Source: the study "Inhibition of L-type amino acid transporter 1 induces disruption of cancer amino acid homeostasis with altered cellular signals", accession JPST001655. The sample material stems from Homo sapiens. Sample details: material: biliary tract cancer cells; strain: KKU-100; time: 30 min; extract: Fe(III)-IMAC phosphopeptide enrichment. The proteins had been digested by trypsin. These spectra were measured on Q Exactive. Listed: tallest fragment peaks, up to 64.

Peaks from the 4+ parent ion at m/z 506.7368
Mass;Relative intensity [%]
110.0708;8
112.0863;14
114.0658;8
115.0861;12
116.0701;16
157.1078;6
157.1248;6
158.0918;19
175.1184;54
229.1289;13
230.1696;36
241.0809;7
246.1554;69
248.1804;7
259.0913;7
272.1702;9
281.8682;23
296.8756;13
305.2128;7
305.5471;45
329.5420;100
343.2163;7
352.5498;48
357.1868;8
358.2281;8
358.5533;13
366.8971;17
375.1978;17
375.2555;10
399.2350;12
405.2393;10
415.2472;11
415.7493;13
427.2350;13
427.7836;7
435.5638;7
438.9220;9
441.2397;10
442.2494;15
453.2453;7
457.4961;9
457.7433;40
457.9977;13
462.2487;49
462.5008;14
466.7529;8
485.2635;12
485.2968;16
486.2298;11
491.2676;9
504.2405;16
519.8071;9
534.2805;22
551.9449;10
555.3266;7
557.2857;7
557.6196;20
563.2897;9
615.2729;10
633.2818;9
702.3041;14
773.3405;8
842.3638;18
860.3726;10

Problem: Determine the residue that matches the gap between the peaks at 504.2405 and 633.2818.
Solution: The difference is 129.0413, which corresponds to glutamate (E), residue mass 129.0426.

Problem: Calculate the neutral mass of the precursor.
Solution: Evaluating 4 × (m/z − 1.00728) gives 2022.918 Da.

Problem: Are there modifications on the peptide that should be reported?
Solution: Yes, the following: a TMT 6/10/11-plex tag on the N-terminus, a TMT 6/10/11-plex tag on K3, phosphorylation on S5 and phosphorylation on S7.

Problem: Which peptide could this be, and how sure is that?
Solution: [TMT6plex]-QRK[TMT6plex]DS[Phospho]AS[Phospho]EEEAR - confident

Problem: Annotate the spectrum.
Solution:
| m/z | ion |
|---|---|
| 175.1184 | y1 |
| 246.1554 | y2 |
| 375.1978 | y3 |
| 504.2405 | y4 |
| 633.2818 | y5 |
| 358.2281 | b1 |
| 329.5420 | b4+++ |
| 157.1078 | y1-H2O |
| 158.0918 | y1-NH3 |
| 229.1289 | y2-NH3 |
| 357.1868 | y3-H2O |
| 486.2298 | y4-H2O |
| 615.2729 | y5-H2O |
| 702.3041 | y6-H3PO4 |
| 773.3405 | y7-H3PO4 |
| 427.7836 | b3-NH3++ |
| 485.2968 | b4-NH3++ |
| 112.0863 | R-NH3 immonium |
| 230.1696 | intact tag |

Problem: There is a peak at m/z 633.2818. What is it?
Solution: m/z 633.2818 is assigned as y5, that is, the last 5 residues (EEEAR), charge 1+.

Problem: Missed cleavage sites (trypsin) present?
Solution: missed=2; after R2 and K3.

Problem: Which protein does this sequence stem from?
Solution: Cell growth-regulating nucleolar protein (LYAR, Q9NX58), residues 254 to 265.

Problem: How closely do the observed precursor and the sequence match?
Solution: m/z (calc) = 506.7367; error = +0.1 ppm.